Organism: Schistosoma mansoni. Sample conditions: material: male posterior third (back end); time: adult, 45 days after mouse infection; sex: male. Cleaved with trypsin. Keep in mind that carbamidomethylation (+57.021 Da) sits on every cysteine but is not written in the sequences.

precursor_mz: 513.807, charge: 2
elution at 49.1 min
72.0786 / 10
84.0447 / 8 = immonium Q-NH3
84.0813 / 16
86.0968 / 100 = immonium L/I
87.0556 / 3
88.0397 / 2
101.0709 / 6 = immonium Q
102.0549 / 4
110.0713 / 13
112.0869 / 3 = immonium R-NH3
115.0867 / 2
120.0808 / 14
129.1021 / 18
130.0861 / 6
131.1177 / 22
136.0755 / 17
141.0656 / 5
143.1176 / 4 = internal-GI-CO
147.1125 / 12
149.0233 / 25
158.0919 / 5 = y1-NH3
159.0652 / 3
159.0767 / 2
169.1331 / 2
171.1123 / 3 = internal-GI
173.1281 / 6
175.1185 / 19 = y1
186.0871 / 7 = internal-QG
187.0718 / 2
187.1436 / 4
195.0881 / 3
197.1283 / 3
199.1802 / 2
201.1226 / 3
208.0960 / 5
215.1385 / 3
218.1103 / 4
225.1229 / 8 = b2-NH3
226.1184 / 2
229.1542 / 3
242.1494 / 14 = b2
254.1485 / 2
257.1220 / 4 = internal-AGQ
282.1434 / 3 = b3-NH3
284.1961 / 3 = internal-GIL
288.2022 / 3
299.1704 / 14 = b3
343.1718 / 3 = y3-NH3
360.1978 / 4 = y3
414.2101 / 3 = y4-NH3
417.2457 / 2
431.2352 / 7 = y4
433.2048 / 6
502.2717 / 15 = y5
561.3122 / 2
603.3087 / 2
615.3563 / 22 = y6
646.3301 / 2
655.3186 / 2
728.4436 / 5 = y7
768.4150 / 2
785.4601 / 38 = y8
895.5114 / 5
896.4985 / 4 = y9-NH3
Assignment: LQGILAAGQR (very strong, 99%)
Molecular formula: C44H79N15O13 | Calculated mass: 1025.5982 Da | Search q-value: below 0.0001 | Source protein: Spectrin alpha chain (A0A5K4F8H0) | Taxon: Schistosoma mansoni | Observed mass: 1025.599 Da